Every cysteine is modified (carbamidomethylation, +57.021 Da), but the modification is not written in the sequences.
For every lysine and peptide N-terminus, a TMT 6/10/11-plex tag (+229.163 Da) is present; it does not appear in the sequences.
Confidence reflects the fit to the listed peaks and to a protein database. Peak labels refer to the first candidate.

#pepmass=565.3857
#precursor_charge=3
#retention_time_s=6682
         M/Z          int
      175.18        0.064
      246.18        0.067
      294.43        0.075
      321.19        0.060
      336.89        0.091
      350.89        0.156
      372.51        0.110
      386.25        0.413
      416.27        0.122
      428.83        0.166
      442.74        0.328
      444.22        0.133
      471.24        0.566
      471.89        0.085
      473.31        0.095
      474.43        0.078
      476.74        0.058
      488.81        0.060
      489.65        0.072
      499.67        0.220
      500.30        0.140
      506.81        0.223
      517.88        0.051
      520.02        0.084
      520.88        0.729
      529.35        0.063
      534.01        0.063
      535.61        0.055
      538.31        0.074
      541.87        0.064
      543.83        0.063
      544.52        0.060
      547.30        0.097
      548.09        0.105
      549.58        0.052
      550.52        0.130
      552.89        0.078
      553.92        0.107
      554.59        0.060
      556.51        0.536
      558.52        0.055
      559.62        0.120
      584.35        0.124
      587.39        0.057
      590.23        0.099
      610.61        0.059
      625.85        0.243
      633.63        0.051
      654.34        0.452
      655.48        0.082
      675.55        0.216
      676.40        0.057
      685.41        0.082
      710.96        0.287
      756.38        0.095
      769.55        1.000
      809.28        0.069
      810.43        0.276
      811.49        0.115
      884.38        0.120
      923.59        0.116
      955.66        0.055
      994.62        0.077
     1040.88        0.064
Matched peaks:
ion	m/z
y1 +R	175.18
y4 +VAV	444.22
y6 +PL	654.34
y8 +GV	810.43
y10 +AI	994.62
y11(2+) +L	554.59
b1 +K	587.39
b2(2+) +L	350.89
b3(2+) +A	386.25
b4(2+) +I	442.74
b5(2+) +G	471.24
b6(2+) +V	520.88
b8(2+) +PL	625.85
b9(2+) +V	675.55
b10(2+) +A	710.96
y9 or b5-H2O	923.59
parent-H2O(3+)	559.62
y6 13C	655.48
y8 13C	811.49
Best hit: KLAIGVPLVAVR
Reliability: high
Other contenders: nothing close
Mods: only the fixed ones; Elemental formula: C74[13C]8H146N18[15N]2O17; Mass error: -1.8 ppm; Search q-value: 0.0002; Protein match: Uncharacterized protein (PAPYR_671, A0ABQ8UVR6); Protein positions: 95-106; Residues the ladder does not order: P7-L8

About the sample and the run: The specimen is from Paratrimastix pyriformis. Digestion enzyme: trypsin. Acquired on Orbitrap Fusion with CID. Fragment masses are of low resolution, good to about 0.5 m/z.